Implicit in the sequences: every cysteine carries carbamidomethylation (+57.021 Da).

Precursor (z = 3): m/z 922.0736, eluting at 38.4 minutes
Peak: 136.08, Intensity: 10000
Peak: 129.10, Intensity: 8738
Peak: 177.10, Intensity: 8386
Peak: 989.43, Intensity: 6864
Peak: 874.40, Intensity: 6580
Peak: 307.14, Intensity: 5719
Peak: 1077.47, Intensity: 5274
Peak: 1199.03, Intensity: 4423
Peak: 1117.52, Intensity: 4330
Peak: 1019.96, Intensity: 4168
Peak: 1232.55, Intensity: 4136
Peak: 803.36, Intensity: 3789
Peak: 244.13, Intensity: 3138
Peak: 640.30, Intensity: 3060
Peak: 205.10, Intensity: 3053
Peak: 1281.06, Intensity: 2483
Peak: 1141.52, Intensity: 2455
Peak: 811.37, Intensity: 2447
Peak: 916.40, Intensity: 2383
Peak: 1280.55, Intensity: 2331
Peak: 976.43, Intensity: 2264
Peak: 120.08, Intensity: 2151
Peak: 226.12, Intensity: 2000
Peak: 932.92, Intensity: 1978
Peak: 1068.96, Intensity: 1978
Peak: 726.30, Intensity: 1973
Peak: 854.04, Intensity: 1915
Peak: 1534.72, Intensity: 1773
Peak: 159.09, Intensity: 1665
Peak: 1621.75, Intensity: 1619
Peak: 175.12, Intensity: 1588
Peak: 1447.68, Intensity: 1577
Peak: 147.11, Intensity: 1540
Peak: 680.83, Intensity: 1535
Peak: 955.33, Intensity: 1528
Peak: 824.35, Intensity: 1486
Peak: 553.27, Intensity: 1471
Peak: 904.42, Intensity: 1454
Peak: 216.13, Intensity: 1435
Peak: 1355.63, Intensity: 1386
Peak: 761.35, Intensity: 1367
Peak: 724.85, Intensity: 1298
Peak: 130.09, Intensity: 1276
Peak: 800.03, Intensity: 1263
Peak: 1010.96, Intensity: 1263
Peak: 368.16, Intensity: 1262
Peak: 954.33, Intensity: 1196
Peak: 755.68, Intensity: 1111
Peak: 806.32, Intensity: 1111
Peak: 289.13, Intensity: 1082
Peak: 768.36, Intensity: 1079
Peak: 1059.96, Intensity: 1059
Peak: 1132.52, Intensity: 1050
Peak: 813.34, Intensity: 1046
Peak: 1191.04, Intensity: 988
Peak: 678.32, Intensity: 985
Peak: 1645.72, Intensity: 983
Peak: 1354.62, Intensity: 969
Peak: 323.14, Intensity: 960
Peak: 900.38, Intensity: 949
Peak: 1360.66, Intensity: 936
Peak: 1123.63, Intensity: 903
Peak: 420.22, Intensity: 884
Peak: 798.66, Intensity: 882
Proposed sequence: GFYDKDSSGWSSSKDKDAYSSFGSR
Conf.: high
Close rivals: -
Chemical formula: C120H170N32O44
Bonds covered: 20 of 24
Protein match: ATP-dependent RNA helicase DDX3X (DDX3X, O00571)
Protein positions: 51-75
Precursor neutral mass: 2763.199 Da
Residues the ladder does not order: G1-F2, S21-S24
Annotated peaks: y1 175.12 | y5 553.27 | y6 640.30 | y7 803.36 | y8 874.40 | y9 989.43 | y10 1117.52 | y11 1232.55 | y12 1360.66 | y12++ 680.83 | y13 1447.68 | y14 1534.72 | y15 1621.75 | y15++ 811.37 | y16++ 904.42 | y17++ 932.92 | y18++ 976.43 | y19++ 1019.96 | y20++ 1077.47 | y21++ 1141.52 | y22++ 1199.03 | y23++ 1280.55 | y23+++ 854.04 | b2 205.10 | b3 368.16 | b6 726.30 | b7 813.34 | b8 900.38 | b15++ 824.35 | y19-H2O++ 1010.96 | y20-NH3++ 1068.96 | y21-H2O++ 1132.52 | a2 177.10 | parent-NH3+++ 916.40 | int SK 216.13 | int DK 244.13 | Imm-F 120.08 | Imm-Y 136.08 | Imm-W 159.09

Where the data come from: The analysed material came from Homo sapiens. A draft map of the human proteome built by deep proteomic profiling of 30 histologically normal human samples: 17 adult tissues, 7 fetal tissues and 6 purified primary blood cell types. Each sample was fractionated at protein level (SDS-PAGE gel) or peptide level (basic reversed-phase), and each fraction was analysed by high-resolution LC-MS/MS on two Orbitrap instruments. Recorded for this sample: clinical group: histologically normal; time: fetal; material: liver; extract: basic reversed-phase peptide fractionation; method: basic reversed-phase fractionation, LTQ Orbitrap Elite; fraction: 01. Digestion enzyme: trypsin. Fragment ions were generated by HCD.